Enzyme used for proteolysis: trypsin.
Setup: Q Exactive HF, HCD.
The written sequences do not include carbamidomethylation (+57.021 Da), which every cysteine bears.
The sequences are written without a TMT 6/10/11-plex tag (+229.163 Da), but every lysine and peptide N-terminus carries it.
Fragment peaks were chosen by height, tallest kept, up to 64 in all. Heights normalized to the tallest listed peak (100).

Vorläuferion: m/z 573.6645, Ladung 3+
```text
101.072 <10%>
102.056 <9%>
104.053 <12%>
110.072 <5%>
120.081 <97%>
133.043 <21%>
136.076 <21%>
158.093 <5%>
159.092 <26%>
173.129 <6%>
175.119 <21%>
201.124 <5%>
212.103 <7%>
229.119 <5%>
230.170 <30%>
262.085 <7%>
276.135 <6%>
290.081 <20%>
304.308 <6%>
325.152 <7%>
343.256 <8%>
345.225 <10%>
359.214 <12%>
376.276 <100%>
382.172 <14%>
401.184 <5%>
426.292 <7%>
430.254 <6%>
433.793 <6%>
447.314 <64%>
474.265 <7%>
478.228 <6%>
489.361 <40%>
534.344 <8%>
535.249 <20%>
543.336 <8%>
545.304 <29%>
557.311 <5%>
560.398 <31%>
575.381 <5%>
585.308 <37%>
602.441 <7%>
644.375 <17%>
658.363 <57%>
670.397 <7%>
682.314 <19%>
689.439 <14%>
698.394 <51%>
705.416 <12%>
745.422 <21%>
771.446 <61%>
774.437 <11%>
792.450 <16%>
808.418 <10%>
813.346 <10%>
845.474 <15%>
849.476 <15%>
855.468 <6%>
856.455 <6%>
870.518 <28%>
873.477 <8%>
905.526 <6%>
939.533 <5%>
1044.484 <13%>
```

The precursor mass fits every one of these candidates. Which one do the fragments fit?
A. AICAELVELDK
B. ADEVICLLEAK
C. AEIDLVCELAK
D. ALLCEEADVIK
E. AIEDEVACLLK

AEIDLVCELAK, labeled C.

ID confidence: almost certain, 98%
Peak identities: 376.276 [y1] | 447.314 [y2] | 771.446 [b5] | 658.363 [b4] | 560.398 [y3] | 230.170 [whole tag] | 870.518 [b6] | 133.043 [immonium C(cam)] | 849.476 [y5] | 689.439 [y4] | 345.225 [y4²⁺] | 102.056 [immonium E] | 543.336 [b3] | 430.254 [b2]
Likely also present: EPELFQTVAEGLR [z=3] - 175.119 [y1] | 474.265 [y4] | 545.304 [y5] | 585.308 [b3] | 644.375 [y6] | 698.394 [b4] | 745.422 [y7] | 873.477 [y8]